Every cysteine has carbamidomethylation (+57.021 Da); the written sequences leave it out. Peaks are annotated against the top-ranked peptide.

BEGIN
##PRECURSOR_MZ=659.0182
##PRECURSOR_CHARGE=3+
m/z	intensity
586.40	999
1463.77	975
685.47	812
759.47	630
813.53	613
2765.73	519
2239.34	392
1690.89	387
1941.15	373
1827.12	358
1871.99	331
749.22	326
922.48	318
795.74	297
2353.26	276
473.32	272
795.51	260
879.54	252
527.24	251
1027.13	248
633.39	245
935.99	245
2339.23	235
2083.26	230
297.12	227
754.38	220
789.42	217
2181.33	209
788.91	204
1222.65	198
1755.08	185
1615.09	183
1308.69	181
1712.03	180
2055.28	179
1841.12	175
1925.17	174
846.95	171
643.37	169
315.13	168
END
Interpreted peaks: 922.48 = y8, 1463.77 = y12, 1690.89 = y14 +NI
Potential peptides:
- NGLNILELWHGVTYAFK (60%)
Observed mass: 1974.033 Da

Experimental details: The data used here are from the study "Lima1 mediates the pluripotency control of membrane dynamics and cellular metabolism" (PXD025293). This one is from Mus musculus. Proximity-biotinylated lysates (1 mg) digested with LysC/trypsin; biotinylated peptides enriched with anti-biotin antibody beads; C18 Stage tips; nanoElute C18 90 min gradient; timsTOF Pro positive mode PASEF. Experimental condition: treatment: proximity-dependent biotinylation of Lima1 interactors; extract: anti-biotin antibody enrichment of biotinylated peptides. Enzymatic digestion was performed using trypsin. What were the spectra measured on? timsTOF Pro. Peaks come from MaxQuant's processed lists, in which most multiply charged fragments are given as 1+.